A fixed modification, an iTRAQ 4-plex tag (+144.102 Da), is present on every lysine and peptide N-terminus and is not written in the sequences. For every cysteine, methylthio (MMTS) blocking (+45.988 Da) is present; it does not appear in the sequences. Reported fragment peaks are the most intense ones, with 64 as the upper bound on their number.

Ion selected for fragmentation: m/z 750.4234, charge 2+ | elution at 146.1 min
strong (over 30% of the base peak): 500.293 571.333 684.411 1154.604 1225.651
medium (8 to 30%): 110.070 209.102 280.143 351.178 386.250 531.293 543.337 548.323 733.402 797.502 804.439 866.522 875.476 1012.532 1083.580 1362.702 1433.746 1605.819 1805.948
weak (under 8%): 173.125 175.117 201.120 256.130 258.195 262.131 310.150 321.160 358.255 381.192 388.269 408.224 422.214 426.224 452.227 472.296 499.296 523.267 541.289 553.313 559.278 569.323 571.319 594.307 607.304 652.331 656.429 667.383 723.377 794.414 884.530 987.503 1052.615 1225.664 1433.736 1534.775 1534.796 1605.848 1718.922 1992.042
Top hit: QAQVLREENLR
Est. probability: 70%
Other contenders: QAQVLREENIR, probability 20%
The I/L forms fit the peaks equally well.
Observed mass: 1498.832 Da
Explained peaks for the first candidate:
175.117	y1
531.293	y4
541.289	b8-NH3++
543.337	a4
553.313	b4-H2O
571.333	b4
667.383	b5-NH3
684.411	b5

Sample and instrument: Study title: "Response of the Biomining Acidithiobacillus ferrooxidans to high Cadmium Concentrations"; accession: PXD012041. The specimen is from Acidithiobacillus ferrooxidans ATCC 53993. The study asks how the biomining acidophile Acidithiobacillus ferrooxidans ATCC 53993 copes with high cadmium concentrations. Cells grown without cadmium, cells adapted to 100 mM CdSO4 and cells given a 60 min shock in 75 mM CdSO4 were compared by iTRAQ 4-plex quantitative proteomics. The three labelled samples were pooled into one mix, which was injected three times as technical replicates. Conditions of this sample: strain: ATCC 53993; material: cells; itraq mix: control (114), adapted to 100 mM CdSO4 (115), 60 min shock in 75 mM CdSO4 (116). Digest: trypsin. The data come from TripleTOF 5600.